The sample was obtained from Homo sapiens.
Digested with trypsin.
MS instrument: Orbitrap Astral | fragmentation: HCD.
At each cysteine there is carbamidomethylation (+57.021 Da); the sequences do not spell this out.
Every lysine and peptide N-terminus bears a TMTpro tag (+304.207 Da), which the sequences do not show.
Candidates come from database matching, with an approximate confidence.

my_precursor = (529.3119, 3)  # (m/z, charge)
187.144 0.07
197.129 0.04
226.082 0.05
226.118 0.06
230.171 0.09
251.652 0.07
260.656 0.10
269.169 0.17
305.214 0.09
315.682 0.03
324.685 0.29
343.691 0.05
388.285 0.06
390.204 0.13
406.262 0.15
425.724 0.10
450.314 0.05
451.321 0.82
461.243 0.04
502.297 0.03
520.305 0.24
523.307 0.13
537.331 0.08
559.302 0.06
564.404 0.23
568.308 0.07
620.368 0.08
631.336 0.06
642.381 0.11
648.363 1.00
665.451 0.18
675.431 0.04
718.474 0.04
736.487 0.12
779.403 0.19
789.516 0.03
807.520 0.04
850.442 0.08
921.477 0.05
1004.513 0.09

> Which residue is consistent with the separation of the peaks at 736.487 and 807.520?
The gap comes to 71.033. The residue that fits is alanine (A), residue mass 71.037.

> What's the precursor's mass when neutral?
From (m/z − 1.00728) × 3 we get 1584.914 Da.

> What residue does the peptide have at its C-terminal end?
Lysine, symbol K.

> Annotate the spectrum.
y1 +K = 451.321; y2 +I = 564.404; y3 +T = 665.451; y4 +A = 736.487; y5 +A = 807.520; b1 +T = 406.262; b2 +N = 520.305; b3 +Q = 648.363; b4 +M = 779.403; b5 +A = 850.442; b6 +A = 921.477; y4-H2O = 718.474; y5-H2O = 789.516; b2-H2O = 502.297; b3-NH3 = 631.336; b7-H2O = 1004.513; a3 = 620.368; prec-H2O+++ = 523.307; tag ion = 305.214

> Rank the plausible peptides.
TNQMAATIK - 99%

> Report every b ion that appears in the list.
b1, b2, b3, b4, b5 and b6.

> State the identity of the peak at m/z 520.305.
That's b2 at m/z 520.305, in other words the first 2 residues (TN), charge 1+.